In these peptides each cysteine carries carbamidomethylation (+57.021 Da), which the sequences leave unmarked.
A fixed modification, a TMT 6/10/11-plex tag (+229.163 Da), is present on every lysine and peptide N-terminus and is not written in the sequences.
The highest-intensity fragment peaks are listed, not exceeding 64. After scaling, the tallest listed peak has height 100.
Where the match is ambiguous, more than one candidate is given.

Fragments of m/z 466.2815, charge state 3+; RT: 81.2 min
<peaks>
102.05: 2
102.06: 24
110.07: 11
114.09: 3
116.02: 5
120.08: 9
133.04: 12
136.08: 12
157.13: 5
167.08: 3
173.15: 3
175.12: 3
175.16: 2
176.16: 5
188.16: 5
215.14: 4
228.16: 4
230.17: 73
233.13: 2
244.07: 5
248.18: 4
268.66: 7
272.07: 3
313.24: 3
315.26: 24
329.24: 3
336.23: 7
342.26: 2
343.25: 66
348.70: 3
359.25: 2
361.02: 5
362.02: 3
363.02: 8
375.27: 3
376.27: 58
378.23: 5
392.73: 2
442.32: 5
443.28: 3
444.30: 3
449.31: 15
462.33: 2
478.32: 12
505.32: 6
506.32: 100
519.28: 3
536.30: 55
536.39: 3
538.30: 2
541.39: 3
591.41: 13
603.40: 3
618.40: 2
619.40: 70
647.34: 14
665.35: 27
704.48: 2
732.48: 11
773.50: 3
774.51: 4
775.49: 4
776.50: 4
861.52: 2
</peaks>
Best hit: IYLLECK (confidence 0.99)
Calculated monoisotopic mass: 1395.8202 Da | Share of listed intensity explained: 76% | Backbone bonds with an ion: 6 of 6 | Source protein: Plasminogen (PLG, P06868) | Protein positions: 105-111 | Taxon: Bos taurus | Measured neutral mass: 1395.823 Da
Ions assigned: 376.27 y1; 536.30 y2; 268.66 y2(2+); 665.35 y3; 343.25 b1; 506.32 b2; 619.40 b3; 732.48 b4; 861.52 b5; 359.25 y1-17; 519.28 y2-17; 647.34 y3-18; 315.26 a1; 478.32 a2; 591.41 a3; 102.06 immonium E; 133.04 immonium C(cam); 136.08 immonium Y; 230.17 tag ion

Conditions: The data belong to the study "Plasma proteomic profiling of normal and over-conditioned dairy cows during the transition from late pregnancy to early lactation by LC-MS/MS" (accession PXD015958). Origin (species): Bos taurus. Sample details: strain: Holstein; material: blood plasma. Proteins were digested with trypsin. Measurements were performed with Q Exactive Plus as the instrument.